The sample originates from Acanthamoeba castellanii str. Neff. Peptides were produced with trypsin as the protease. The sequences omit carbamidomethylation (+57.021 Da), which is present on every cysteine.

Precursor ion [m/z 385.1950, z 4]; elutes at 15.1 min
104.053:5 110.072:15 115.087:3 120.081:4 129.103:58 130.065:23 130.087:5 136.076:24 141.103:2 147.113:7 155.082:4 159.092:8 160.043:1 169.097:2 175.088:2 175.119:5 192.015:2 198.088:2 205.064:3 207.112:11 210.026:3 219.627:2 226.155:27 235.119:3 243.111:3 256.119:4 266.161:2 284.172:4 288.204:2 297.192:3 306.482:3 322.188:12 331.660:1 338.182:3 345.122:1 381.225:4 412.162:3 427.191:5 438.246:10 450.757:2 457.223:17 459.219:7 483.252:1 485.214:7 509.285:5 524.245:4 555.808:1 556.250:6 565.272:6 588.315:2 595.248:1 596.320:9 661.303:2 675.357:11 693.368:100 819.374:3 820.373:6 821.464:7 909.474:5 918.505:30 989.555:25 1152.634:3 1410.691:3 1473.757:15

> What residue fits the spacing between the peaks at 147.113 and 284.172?
A residue mass of 137.059, that of histidine (H), matches the observed gap of 137.059.

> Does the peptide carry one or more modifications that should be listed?
Yes (oxidation on M1).

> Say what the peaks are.
147.11 y1 +K, 284.17 y2 +H, 381.23 y3 +P, 438.25 y4 +G, 219.63 y4^2, 509.29 y5 +A, 596.32 y6 +S, 693.37 y7 +P, 821.46 y8 +K, 989.56 y10 +AP, 588.32 y11^2 +W, 205.06 b2 +M(+15.99)G, 129.10 y1-H2O, 130.09 y1-NH3, 266.16 y2-H2O, 675.36 y7-H2O, 338.18 y7-H2O^2, 450.76 y9-H2O^2, 198.09 b3-CH4SO, 345.12 b4-H2O, 485.21 b5-CH4SO, 556.25 b6-CH4SO, 141.10 int AP-CO, 155.08 int GP, 169.10 int AP, 226.16 int PK, 235.12 int PH, 297.19 int APK, 104.05 imm. M, 110.07 imm. H, 159.09 imm. W

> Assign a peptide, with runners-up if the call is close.
M(+15.99)GGTWAPKPSAGPHK (prob. 99%)

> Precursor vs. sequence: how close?
Theoretical m/z 385.1950; mass error +0.1 ppm.

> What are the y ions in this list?
y1, y2, y3, y4, y5, y6, y7, y8, y10 and y11.

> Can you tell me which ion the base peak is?
At m/z 693.368 the ion is y7, which denotes the last 7 residues (PSAGPHK), charge 1+.

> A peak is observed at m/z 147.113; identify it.
The ion y1 gives the peak at m/z 147.113; it corresponds to the last residue (K), charge 1+.